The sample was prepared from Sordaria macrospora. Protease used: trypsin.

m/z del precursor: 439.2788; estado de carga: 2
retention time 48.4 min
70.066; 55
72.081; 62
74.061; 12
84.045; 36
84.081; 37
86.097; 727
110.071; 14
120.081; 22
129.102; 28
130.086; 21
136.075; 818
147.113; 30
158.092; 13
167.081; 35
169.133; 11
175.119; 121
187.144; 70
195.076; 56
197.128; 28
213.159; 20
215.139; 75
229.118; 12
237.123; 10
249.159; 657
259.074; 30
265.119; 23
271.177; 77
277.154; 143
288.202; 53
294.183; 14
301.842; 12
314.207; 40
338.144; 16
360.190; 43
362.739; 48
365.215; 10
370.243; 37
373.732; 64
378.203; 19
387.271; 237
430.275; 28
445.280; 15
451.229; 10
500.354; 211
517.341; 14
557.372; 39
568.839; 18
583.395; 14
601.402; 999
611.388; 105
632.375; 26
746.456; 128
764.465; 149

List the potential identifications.
  LYTIVLR [0.99]

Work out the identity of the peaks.
  175.119 y1
  288.202 y2
  387.271 y3
  500.354 y4
  601.402 y5
  764.465 y6
  277.154 b2
  378.203 b3
  158.092 y1-17
  271.177 y2-17
  370.243 y3-17
  583.395 y5-18
  746.456 y6-18
  373.732 y6-18^2+
  360.190 b3-18
  249.159 a2
  430.275 prec-18^2+
  187.144 internal-TI-28
  197.128 internal-TI-18
  213.159 internal-IV
  215.139 internal-TI
  237.123 internal-YT-28
  265.119 internal-YT
  314.207 internal-TIV
  72.081 imm(V)
  74.061 imm(T)
  86.097 imm(L/I)
  136.075 imm(Y)

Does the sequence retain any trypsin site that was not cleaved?
None present.

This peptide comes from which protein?
Protein SDS23 (SMACR_03525, A0A8S9A3Z6), residues 278 to 284.

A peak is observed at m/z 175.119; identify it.
The annotation at m/z 175.119 is y1, which stands for the last residue (R), charge 1+.